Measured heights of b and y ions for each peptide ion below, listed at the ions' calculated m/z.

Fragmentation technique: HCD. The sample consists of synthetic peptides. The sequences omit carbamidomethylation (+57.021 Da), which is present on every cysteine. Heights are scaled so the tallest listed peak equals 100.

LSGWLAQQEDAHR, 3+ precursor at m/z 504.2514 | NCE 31
156.593 2 y2++
175.119 88 y1
192.111 2 y3++
201.123 58 b2
249.625 5 y4++
258.145 6 b3
312.178 20 y2
314.146 4 y5++
378.175 9 y6++
383.215 53 y3
442.204 24 y7++
444.224 28 b4
477.723 43 y8++
498.242 49 y4
534.265 61 y9++
557.308 11 b5
627.284 59 y5
628.345 2 b6
655.815 32 y11++
668.818 4 b12++
699.331 27 y12++
755.343 82 y6
883.402 65 y7
954.439 100 y8
1013.505 1 b9
1067.523 37 y9

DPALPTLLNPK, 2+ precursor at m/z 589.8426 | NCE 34
147.113 22 y1
213.087 32 b2
244.166 11 y2
284.124 100 b3
358.208 16 y3
391.742 8 y7++
397.208 16 b4
448.284 2 y8++
471.293 5 y4
483.803 6 y9++
584.377 5 y5
685.424 7 y6
782.477 85 y7
895.561 9 y8
966.598 12 y9

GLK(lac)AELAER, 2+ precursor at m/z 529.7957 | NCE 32
171.113 13 b2
175.119 100 y1
304.162 2 y2
371.229 28 b3
375.199 10 y3
442.266 3 b4
444.743 20 y7++
488.283 19 y4
501.285 5 y8++
571.309 1 b5
617.325 22 y5
684.393 1 b6
688.362 89 y6
888.479 27 y7

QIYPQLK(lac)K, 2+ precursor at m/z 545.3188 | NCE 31
147.113 23 y1
242.150 30 b2
294.689 1 y4++
343.216 60 y5++
347.229 26 y2
405.213 5 b3
424.747 11 y6++
460.313 20 y3
502.266 10 b4
588.372 10 y4
685.424 100 y5
848.488 62 y6
943.525 1 b7
961.572 2 y7

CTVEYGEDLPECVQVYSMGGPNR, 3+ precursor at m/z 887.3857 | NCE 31
175.119 54 y1
262.086 15 b2
289.162 6 y2
359.669 1 y7++
361.154 17 b3
386.215 18 y3
443.236 38 y4
490.197 24 b4
500.258 60 y5
631.298 21 y6
710.281 5 b6
718.330 50 y7
797.361 3 y14++
839.324 7 b7
881.393 100 y8
954.351 8 b8
980.462 51 y9
1067.435 29 b9
1085.980 1 y19++
1108.520 58 y10
1150.502 5 y20++
1207.589 6 y11
1250.560 1 y22++
1367.620 10 y12
1496.662 7 y13
1593.715 3 y14

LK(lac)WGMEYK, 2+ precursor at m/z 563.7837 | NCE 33
147.113 10 y1
310.176 30 y2
314.207 32 b2
439.219 8 y3
500.287 3 b3
507.242 6 y7++
557.308 2 b4
570.259 9 y4
627.281 37 y5
688.349 1 b5
813.360 100 y6
817.391 1 b6
1013.476 23 y7

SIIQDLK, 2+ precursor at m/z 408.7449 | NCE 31
147.113 15 y1
201.123 27 b2
260.197 24 y2
308.687 5 y5++
314.207 4 b3
375.224 26 y3
442.266 6 b4
503.282 29 y4
616.366 100 y5
729.451 1 y6

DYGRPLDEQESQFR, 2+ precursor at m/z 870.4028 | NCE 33
175.119 17 y1
279.098 7 b2
322.187 3 y2
336.119 3 b3
492.220 23 b4
537.278 14 y4
602.267 3 b10++
624.796 8 y10++
702.357 11 b6
731.358 5 y12++
794.379 8 y6
812.889 100 y13++
817.384 30 b7
923.422 41 y7
946.427 5 b8
1038.449 8 y8
1074.485 4 b9
1151.533 3 y9
1203.528 11 b10
1248.585 49 y10
1290.560 7 b11
1418.618 4 b12
1565.687 5 b13

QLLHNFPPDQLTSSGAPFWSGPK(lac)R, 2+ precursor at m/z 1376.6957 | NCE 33
175.119 40 y1
242.150 22 b2
492.293 20 b4
529.309 27 y4
606.336 55 b5
616.341 39 y5
753.404 83 b6
1000.497 96 y18++
1046.542 100 y8
1174.600 26 y10
1199.582 40 y21++
1261.632 25 y11
1348.664 27 y12
1449.712 29 y13
1562.796 24 y14
1690.855 72 y15
1902.934 32 y17

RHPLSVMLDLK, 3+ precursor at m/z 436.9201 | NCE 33
147.113 46 y1
147.587 9 b2++
196.114 7 b3++
252.656 7 b4++
260.197 59 y2
294.167 100 b2
296.172 15 b5++
310.178 3 y5++
345.706 6 b6++
375.224 19 y3
391.220 6 b3
403.228 10 y7++
411.226 3 b7++
488.308 15 y4
504.304 8 b4
591.336 20 b5
619.348 19 y5
690.405 26 b6
718.417 6 y6
805.449 18 y7
821.445 10 b7
918.533 4 y8

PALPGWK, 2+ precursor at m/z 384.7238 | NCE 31
147.113 49 y1
169.097 98 b2
244.137 3 y4++
282.181 22 b3
300.679 1 y5++
333.192 21 y2
379.234 1 b4
390.214 8 y3
436.255 5 b5
487.266 100 y4
600.350 43 y5
622.335 3 b6
671.388 45 y6

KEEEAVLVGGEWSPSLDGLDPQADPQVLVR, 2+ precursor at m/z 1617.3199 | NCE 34
175.119 8 y1
387.271 3 y3
587.267 3 b5
686.336 15 b6
711.451 100 y6
799.420 13 b7
898.488 14 b8
1122.627 65 y10
1141.573 4 b11
1237.654 4 y11
1327.653 3 b12
1407.759 8 y13
1819.955 3 y17